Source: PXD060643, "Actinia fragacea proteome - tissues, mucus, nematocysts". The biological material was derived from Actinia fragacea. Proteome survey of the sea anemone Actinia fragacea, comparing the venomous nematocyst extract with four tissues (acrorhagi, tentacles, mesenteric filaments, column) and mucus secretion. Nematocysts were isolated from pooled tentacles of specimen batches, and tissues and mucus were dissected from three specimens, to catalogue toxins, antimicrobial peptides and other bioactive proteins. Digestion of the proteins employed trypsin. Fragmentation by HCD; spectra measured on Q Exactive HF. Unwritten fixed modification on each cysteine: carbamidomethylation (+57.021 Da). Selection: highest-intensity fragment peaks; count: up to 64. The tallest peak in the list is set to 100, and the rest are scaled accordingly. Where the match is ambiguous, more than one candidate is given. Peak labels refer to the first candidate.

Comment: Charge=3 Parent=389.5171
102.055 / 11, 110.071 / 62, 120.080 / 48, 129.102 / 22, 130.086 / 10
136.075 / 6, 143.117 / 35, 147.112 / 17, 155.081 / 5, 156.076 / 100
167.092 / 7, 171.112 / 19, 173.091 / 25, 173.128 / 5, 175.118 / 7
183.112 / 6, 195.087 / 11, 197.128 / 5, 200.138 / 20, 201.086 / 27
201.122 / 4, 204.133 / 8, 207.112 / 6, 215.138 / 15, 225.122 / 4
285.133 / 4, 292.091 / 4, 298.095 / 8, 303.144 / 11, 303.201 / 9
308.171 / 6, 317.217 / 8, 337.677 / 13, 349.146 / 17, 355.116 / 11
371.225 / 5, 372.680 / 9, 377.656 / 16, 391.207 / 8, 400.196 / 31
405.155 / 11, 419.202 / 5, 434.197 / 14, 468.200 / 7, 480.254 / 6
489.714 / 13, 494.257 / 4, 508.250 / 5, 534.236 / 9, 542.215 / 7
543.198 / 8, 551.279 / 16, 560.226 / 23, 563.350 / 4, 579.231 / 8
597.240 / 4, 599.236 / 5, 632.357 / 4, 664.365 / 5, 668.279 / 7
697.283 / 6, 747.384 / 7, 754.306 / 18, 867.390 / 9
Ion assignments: 156.076 is y1; 303.144 is y2; 400.196 is y3; 560.226 is y4; 697.283 is y5; 349.146 is y5++; 754.306 is y6; 377.656 is y6++; 867.390 is y7; 434.197 is y7++; 534.236 is y9++; 171.112 is b2; 285.133 is y2-H2O; 542.215 is y4-H2O; 489.714 is y8-H2O++; 143.117 is a2; 167.092 is int(GH-CO); 173.091 is int(AE-CO); 195.087 is int(GH); 201.086 is int(AE); 298.095 is int(HC); 308.171 is int(LGH); 355.116 is int(GHC); 405.155 is int(CPF); 468.200 is int(LGHC); 102.055 is E immonium; 110.071 is H immonium; 120.080 is F immonium
Top hit: VAELGHCPFH
How sure: 99%
Molecular formula: C52H75N15O14S
Calculated monoisotopic mass: 1165.5339 Da
Error: -3.8 ppm
Share of listed intensity explained: 67%
Bond coverage: 9 of 9
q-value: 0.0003
Neutral mass: 1165.529 Da
Specificity: one end was not made by the enzyme
Residues the ladder does not order: none